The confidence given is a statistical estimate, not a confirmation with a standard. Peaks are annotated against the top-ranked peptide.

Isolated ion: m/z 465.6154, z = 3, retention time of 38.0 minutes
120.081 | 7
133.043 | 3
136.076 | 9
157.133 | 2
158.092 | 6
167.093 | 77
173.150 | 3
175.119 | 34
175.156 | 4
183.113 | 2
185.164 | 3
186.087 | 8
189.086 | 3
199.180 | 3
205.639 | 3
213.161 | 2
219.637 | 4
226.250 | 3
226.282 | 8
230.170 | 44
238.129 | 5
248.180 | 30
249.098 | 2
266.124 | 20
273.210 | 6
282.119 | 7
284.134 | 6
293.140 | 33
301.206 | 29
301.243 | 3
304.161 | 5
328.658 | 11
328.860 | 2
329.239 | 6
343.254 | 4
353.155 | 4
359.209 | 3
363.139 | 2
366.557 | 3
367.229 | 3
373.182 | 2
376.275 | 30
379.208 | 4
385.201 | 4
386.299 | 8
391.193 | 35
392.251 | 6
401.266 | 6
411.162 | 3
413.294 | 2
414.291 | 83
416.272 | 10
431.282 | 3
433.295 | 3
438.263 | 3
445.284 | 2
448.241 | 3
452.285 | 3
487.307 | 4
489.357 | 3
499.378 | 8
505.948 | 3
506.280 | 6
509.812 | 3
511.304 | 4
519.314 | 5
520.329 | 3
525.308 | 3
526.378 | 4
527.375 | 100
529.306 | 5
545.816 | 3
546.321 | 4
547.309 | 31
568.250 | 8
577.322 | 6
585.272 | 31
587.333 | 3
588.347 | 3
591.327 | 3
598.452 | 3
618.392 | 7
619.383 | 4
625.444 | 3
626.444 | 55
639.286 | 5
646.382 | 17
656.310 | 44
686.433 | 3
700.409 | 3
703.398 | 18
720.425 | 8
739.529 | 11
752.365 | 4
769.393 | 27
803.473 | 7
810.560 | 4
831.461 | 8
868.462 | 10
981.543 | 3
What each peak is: 158.09 [y1-NH3] | 175.12 [y1] | 185.16 [IV-CO internal] | 213.16 [IV internal] | 230.17 [cleaved tag] | 238.13 [AH[+57.0215]-CO internal] | 266.12 [AH[+57.0215] internal] | 273.21 [a1] | 282.12 [H[+57.0215]S internal] | 284.13 [y4-H2O(2+)] | 293.14 [y4(2+)] | 301.21 [b1] | 304.16 [y2] | 328.66 [y5(2+)] | 353.16 [AH[+57.0215]S internal] | 373.18 [y3-H2O] | 379.21 [LAH[+57.0215] internal] | 385.20 [y6(2+)] | 386.30 [a2] | 391.19 [y3] | 411.16 [H[+57.0215]SE internal] | 414.29 [b2] | 499.38 [a3] | 527.38 [b3] | 568.25 [y4-NH3] | 585.27 [y4] | 598.45 [a4] | 626.44 [b4] | 639.29 [y5-NH3] | 656.31 [y5] | 739.53 [b5] | 752.37 [y6-NH3] | 769.39 [y6] | 810.56 [b6] | 868.46 [y7] | 981.54 [y8]
Call: [+229.1629]-ALIVLAH[+57.0215]SER
Certainty: 90%
Modified residues: a TMT 6/10/11-plex tag on the N-terminus and carbamidomethylation on H7
Chemical formula: C59[13C]4H108N17[15N]O17
Monoisotopic mass: 1393.8244 Da
Precursor error: -0.0 ppm
Share of listed intensity explained: 60%
Cleavages seen: 9 of 9
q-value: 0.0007
Species: Homo sapiens
Order not shown by the fragments: none

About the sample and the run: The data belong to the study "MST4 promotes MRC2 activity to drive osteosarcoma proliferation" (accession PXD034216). Organism: Homo sapiens. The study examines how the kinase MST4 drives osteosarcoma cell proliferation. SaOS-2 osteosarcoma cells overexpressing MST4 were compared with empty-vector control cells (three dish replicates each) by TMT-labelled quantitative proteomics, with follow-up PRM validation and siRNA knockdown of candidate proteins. Digestion was done with trypsin. The mass spectrometer used was Orbitrap Fusion, with HCD as the fragmentation method.